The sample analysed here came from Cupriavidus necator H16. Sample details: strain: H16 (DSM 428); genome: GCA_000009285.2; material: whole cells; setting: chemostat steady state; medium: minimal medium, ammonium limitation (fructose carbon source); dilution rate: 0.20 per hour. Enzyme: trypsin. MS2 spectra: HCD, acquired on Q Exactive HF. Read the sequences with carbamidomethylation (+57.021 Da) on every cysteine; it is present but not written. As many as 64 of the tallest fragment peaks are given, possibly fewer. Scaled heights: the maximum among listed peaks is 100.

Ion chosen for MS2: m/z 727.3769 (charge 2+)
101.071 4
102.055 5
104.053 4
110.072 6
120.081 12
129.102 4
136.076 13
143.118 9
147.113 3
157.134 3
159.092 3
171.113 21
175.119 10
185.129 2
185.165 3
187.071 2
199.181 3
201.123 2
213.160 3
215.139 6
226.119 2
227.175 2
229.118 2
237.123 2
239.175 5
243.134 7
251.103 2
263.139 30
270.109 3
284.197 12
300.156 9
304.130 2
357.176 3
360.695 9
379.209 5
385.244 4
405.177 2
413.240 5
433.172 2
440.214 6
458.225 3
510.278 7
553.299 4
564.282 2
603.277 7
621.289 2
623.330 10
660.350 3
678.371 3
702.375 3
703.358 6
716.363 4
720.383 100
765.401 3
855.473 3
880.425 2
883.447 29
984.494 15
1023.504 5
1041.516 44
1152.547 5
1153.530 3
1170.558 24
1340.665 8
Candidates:
1) IGLEGTYPPFGFR (0.99)
Modifications: none; Monoisotopic mass: 1452.7402 Da; Bond coverage: 10 of 12; Species: Cupriavidus necator
Ions assigned: 102.055: immonium E, 120.081: immonium F, 136.076: immonium Y, 143.118: a(2), 171.113: b(2), 175.119: y(1), 187.071: EG internal, 215.139: LE-CO internal, 243.134: LE internal, 284.197: b(3), 300.156: GLE internal, 357.176: GLEG internal, 360.695: y(6)++, 379.209: y(3), 385.244: a(4), 413.240: b(4), 553.299: b(6)-H2O, 623.330: y(5), 703.358: y(6)-NH3, 716.363: b(7)-H2O, 720.383: y(6), 883.447: y(7), 984.494: y(8), 1023.504: y(9)-H2O, 1041.516: y(9), 1152.547: y(10)-H2O, 1153.530: y(10)-NH3, 1170.558: y(10), 1340.665: y(12)